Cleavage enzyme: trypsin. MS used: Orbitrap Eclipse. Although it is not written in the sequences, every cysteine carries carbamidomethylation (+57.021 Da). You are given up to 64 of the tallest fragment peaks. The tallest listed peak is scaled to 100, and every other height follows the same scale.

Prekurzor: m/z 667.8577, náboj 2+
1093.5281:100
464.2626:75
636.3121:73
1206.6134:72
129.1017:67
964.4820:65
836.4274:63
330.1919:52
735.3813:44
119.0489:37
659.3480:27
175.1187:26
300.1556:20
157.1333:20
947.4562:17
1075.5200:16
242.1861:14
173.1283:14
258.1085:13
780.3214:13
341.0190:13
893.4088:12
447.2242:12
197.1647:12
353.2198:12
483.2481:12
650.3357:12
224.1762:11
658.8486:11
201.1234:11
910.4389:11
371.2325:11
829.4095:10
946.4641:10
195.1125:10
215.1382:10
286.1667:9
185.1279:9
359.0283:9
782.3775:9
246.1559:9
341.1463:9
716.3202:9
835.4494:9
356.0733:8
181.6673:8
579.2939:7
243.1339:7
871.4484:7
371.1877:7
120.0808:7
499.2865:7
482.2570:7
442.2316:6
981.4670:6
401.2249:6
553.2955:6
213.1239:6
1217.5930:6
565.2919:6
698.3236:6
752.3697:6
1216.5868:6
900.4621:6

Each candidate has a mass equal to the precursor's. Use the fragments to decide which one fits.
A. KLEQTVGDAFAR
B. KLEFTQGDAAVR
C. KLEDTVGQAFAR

It is A, KLEQTVGDAFAR.

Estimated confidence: firm
Peak assignments: 120.08 = Imm-F, 173.13 = int TV-CO, 175.12 = y1, 201.12 = int TV, 215.14 = int LE-CO, 224.18 = b2-H2O, 242.19 = b2, 243.13 = int LE, 246.16 = y2, 258.11 = int EQ, 353.22 = b3-H2O, 371.23 = b3, 464.26 = y4, 482.26 = b4-NH3, 499.29 = b4, 579.29 = y5, 636.31 = y6, 658.85 = prec-H2O 2+, 659.35 = prec-NH3 2+, 735.38 = y7, 836.43 = y8, 871.45 = b8, 946.46 = y9-H2O, 947.46 = y9-NH3, 964.48 = y9, 1075.52 = y10-H2O, 1093.53 = y10, 1206.61 = y11